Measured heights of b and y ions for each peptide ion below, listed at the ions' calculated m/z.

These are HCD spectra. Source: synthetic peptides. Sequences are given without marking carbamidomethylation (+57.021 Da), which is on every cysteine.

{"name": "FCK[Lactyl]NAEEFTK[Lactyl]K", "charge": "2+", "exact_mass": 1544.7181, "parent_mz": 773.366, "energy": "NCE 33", "peaks": [[147.113, 266, "y1"], [347.229, 415, "y2"], [448.277, 393, "y3"], [595.345, 307, "y4"], [619.817, 26, "y9^2"], [724.388, 182, "y5"], [853.430, 273, "y6"], [924.467, 381, "y7"], [1038.510, 999, "y8"], [1238.626, 542, "y9"]]}

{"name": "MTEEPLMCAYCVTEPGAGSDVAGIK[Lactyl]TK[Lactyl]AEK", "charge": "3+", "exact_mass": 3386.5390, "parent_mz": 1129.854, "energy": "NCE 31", "peaks": [[147.113, 164, "y1"], [233.095, 25, "b2"], [276.155, 90, "y2"], [347.193, 205, "y3"], [491.181, 122, "b4"], [547.309, 131, "y4"], [648.356, 170, "y5"], [701.317, 56, "b6"], [788.415, 84, "y15^2"], [832.358, 99, "b7"], [836.941, 999, "y16^2"], [848.472, 275, "y6"], [901.463, 47, "y17^2"], [951.986, 6, "y18^2"], [1001.521, 33, "y19^2"], [1018.578, 159, "y8"], [1089.615, 362, "y9"], [1188.683, 78, "y10"], [1303.710, 24, "y11"], [1370.602, 11, "b25^2"], [1447.764, 36, "y13"], [1449.190, 146, "y26^2"], [1513.711, 35, "y27^2"], [1575.822, 19, "y15"], [1672.875, 280, "y16"], [1801.918, 30, "y17"], [1812.731, 12, "b15"]]}

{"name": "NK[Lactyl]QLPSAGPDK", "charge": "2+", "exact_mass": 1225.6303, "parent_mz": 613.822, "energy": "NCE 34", "peaks": [[147.113, 57, "y1"], [244.129, 9, "y5^2"], [262.140, 13, "y2"], [315.166, 719, "b2"], [336.172, 13, "y7^2"], [359.193, 120, "y3"], [416.214, 216, "y4"], [443.225, 275, "b3"], [483.256, 7, "b9^2"], [487.251, 135, "y5"], [556.309, 44, "b4"], [556.801, 24, "y10^2"], [574.283, 78, "y6"], [671.336, 999, "y7"], [740.394, 7, "b6"], [784.420, 339, "y8"], [912.479, 271, "y9"], [1112.595, 9, "y10"]]}

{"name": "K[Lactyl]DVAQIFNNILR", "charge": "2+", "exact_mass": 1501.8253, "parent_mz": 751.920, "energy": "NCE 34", "peaks": [[175.119, 999, "y1"], [288.203, 257, "y2"], [316.150, 893, "b2"], [415.219, 951, "b3"], [486.256, 179, "b4"], [776.441, 863, "y6"], [889.525, 608, "y7"], [1017.584, 767, "y8"], [1088.621, 909, "y9"], [1187.690, 442, "y10"], [1302.716, 345, "y11"]]}

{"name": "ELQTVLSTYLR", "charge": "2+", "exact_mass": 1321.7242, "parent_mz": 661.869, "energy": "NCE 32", "peaks": [[175.119, 214, "y1"], [243.134, 133, "b2"], [288.203, 46, "y2"], [371.193, 95, "b3"], [426.253, 81, "y7^2"], [451.266, 99, "y3"], [472.240, 99, "b4"], [552.314, 175, "y4"], [571.309, 24, "b5"], [639.346, 539, "y5"], [684.393, 5, "b6"], [752.430, 999, "y6"], [771.425, 6, "b7"], [851.499, 284, "y7"], [872.472, 8, "b8"], [952.546, 436, "y8"], [1035.536, 38, "b9"], [1080.605, 200, "y9"]]}

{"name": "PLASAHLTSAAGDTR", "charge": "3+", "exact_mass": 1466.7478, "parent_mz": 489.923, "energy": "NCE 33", "peaks": [[175.119, 65, "y1"], [211.144, 127, "b2"], [260.130, 6, "y5^2"], [276.167, 999, "y2"], [282.181, 42, "b3"], [289.158, 284, "b6^2"], [345.700, 32, "b7^2"], [369.213, 30, "b4"], [391.194, 7, "y3"], [396.224, 32, "b8^2"], [439.740, 9, "b9^2"], [440.250, 85, "b5"], [448.215, 73, "y4"], [514.760, 92, "y10^2"], [519.252, 148, "y5"], [550.278, 11, "y11^2"], [577.309, 161, "b6"], [590.289, 112, "y6"], [593.794, 15, "y12^2"], [629.313, 105, "y13^2"], [677.321, 341, "y7"], [685.855, 86, "y14^2"], [690.393, 13, "b7"], [778.369, 659, "y8"], [878.473, 9, "b9"], [891.453, 320, "y9"], [949.510, 9, "b10"], [1028.512, 55, "y10"], [1099.549, 7, "y11"], [1186.581, 13, "y12"]]}

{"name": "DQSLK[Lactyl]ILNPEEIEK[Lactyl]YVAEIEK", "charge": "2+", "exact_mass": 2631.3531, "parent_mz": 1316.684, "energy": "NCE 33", "peaks": [[147.113, 560, "y1"], [244.093, 999, "b2"], [331.125, 241, "b3"], [389.239, 315, "y3"], [444.209, 490, "b4"], [589.319, 456, "y5"], [644.325, 404, "b5"], [851.451, 327, "y7"], [1051.567, 372, "y8"], [1648.832, 855, "y13"]]}